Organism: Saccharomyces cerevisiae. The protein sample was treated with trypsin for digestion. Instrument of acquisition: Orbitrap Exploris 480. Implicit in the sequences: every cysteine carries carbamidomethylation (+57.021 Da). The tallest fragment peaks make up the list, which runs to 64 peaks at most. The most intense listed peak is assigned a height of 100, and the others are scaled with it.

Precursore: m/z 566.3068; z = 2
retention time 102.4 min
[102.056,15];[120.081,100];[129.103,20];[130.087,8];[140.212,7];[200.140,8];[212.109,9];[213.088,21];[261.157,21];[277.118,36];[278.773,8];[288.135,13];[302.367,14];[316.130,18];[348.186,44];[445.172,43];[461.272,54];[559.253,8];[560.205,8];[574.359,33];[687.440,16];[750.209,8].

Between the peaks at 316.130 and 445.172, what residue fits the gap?
Peak-to-peak difference 129.042; matches glutamate (E), residue mass 129.043.

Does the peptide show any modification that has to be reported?
Yes, the peptide has cyclisation to pyroglutamate on the N-terminus.

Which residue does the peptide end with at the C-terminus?
Lysine (K)

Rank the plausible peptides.
[Gln->pyro-Glu]-QGFELILSNK
Probability correct: 99%

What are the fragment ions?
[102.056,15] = immonium E;[120.081,100] = immonium F;[129.103,20] = y1-H2O;[130.087,8] = y1-NH3;[140.212,7] = unknown;[200.140,8] = unknown;[212.109,9] = unknown;[213.088,21] = unknown;[261.157,21] = y2;[277.118,36] = FE internal;[278.773,8] = unknown;[288.135,13] = a3;[302.367,14] = unknown;[316.130,18] = b3;[348.186,44] = y3;[445.172,43] = b4;[461.272,54] = y4;[559.253,8] = unknown;[560.205,8] = unknown;[574.359,33] = y5;[687.440,16] = y6;[750.209,8] = unknown.

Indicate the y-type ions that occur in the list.
y2, y3, y4, y5 and y6.

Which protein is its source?
Succinate--CoA ligase [ADP-forming] subunit beta, mitochondrial (LSC2, P53312), residues 340 to 349.

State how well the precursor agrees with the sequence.
Referenced to the computed m/z of 566.3059, the error is +1.7 ppm.

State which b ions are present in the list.
b3 and b4.